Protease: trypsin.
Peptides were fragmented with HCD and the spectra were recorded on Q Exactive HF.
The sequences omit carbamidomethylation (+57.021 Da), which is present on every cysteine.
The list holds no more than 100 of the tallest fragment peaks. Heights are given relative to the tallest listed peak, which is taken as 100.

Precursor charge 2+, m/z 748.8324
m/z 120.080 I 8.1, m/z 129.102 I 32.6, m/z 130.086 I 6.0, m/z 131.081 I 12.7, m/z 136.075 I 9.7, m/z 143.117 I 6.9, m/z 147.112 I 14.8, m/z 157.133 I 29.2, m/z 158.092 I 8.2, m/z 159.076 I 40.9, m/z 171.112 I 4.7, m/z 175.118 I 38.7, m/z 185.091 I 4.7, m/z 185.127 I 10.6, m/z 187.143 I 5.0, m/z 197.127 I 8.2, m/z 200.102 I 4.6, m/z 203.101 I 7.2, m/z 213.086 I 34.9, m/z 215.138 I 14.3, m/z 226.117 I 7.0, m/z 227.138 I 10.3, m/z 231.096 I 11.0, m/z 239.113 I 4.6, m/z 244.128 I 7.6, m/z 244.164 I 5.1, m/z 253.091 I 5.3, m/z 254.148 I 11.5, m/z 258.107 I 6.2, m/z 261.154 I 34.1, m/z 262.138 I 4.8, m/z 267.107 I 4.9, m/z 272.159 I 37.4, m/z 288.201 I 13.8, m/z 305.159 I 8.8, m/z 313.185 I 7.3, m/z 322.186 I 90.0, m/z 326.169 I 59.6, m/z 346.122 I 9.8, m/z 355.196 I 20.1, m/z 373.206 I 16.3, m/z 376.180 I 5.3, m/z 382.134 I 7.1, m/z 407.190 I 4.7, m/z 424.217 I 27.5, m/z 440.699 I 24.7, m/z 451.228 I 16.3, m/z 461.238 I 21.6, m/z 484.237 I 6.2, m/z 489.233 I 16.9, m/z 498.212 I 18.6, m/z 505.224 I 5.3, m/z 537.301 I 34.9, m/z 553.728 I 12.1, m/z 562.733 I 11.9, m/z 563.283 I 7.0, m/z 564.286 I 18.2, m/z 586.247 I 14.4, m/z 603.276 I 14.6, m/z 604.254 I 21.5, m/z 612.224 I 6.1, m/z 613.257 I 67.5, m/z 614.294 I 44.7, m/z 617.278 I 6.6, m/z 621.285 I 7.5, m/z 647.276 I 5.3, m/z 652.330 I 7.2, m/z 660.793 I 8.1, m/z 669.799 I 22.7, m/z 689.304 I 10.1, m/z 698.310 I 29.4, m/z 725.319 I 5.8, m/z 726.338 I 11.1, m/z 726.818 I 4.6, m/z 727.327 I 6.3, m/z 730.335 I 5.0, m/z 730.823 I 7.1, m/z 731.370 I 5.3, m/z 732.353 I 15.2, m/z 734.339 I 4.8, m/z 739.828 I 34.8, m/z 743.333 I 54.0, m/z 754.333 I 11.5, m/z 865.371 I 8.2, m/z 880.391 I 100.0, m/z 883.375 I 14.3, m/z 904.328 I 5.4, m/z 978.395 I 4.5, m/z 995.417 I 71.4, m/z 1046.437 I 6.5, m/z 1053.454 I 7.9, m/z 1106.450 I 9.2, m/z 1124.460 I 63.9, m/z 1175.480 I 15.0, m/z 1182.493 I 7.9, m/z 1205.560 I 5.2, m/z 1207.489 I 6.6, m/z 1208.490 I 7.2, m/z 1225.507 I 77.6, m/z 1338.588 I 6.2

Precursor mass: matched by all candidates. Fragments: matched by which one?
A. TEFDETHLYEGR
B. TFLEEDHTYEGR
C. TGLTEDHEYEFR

Answer: C (TGLTEDHEYEFR). Matched ions (b and y): 3 for A, 2 for B and 24 for C.

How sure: almost certain, 99%
Assignments:
y6	880.39
y2	322.19
y9	1225.51
y7	995.42
y9^2	613.26
y8	1124.46
y5	743.33
y4	614.29
b2	159.08
y1	175.12
b3	272.16
int(TE-H2O)	213.09
parent-H2O^2	739.83
y11^2	698.31
y6^2	440.70
y10^2	669.80
y9-H2O^2	604.25
b4-H2O	355.20
y7^2	498.21
b4	373.21
y3	451.23
b10	1175.48
int(LT)	215.14
b8	883.38
a2	131.08
y8-H2O^2	553.73
y8^2	562.73
b7	754.33
b3-H2O	254.15
a7	726.34
int(TE)	231.10
y11-H2O^2	689.30
int(TED)	346.12
Imm-Y	136.08
y8-H2O	1106.45
y2-NH3	305.16
b8-H2O	865.37
y1-NH3	158.09
int(LT-H2O)	197.13
y10-H2O^2	660.79
Imm-F	120.08
int(TE-CO)	203.10
y9-NH3	1208.49
int(EDH)	382.13
int(GL-CO)	143.12
b6	617.28
y9-H2O	1207.49
b9	1046.44
b5-H2O	484.24
y10	1338.59
y5-H2O	725.32
int(DH)	253.09
a3	244.16
int(LT-CO)	187.14
int(HE)	267.11
int(GL)	171.11
int(HE-CO)	239.11
y7-NH3	978.40